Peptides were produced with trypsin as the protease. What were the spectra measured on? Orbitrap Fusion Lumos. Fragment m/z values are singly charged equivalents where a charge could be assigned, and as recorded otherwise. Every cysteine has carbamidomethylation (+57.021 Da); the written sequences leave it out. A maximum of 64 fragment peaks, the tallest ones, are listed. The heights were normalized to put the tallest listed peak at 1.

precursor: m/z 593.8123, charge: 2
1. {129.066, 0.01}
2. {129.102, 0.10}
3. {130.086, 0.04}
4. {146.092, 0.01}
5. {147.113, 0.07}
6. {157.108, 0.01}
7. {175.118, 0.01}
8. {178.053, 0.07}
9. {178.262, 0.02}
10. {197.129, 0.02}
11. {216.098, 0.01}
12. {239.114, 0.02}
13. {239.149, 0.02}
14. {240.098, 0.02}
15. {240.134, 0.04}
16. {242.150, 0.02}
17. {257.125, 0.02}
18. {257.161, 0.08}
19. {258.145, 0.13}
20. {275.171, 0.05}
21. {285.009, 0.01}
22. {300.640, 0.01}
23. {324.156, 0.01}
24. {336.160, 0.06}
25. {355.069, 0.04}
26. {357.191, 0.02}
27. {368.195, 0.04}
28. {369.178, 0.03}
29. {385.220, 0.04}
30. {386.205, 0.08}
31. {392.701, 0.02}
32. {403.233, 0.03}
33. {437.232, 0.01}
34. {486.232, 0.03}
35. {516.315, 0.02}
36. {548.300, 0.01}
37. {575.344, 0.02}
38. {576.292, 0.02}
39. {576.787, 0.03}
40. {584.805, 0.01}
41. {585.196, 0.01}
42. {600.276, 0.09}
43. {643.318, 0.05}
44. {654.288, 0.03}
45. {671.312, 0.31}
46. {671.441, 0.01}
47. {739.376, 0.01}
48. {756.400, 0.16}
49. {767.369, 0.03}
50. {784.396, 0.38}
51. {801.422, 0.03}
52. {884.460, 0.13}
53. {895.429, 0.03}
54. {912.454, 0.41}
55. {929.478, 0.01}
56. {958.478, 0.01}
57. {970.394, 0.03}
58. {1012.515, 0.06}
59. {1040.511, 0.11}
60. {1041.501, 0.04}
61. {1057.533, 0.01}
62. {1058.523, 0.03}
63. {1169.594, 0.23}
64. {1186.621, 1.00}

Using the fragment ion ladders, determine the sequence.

The uncharged mass of the precursor at m/z 593.8123 (2+) is 1185.610 Da.

Series: y; read from: C-terminus; start: water plus a proton (19.018):
y1 147.113: +128.095 = K
y2 275.171: +128.058 = Q
y3 403.233: +128.062 = Q
y4 516.315: +113.082 = L/I
Subtract the last y ion from the whole peptide (MH+): 670.30 = a gap that this step does not resolve

With a proton (1.007) as the starting point, the b ladder from the N-terminus reads:
b 357.191: +356.184 = a gap that this step does not resolve
b 486.232: +129.041 = E
b 600.276: +114.044 = N
b 671.312: +71.036 = A
b 784.396: +113.084 = L/I
b 912.454: +128.058 = Q
b 1040.511: +128.057 = Q
Subtracting water and the last b ion from MH+: 128.10 = K

These singly charged ions give only part of the sequence: {356.184}ENALQQK. Read L as L or I.

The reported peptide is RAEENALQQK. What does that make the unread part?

356.184: RAE, 356.181 by calculation
The whole peptide comes to 1185.610 Da, against 1185.610 measured.

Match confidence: 99%
Ion assignments:
  147.113 y1
  275.171 y2
  403.233 y3
  516.315 y4
  357.191 b3
  486.232 b4
  600.276 b5
  300.640 b5^2
  671.312 b6
  336.160 b6^2
  784.396 b7
  392.701 b7^2
  912.454 b8
  1040.511 b9
  129.102 y1-H2O
  130.086 y1-NH3
  257.161 y2-H2O
  258.145 y2-NH3
  385.220 y3-H2O
  386.205 y3-NH3
  1012.515 y9-H2O
  654.288 b6-NH3
  767.369 b7-NH3
  895.429 b8-NH3
  643.318 a6
  756.400 a7
  884.460 a8
  584.805 prec-H2O^2
  1186.621 prec
  242.150 int LQ
  257.125 int QQ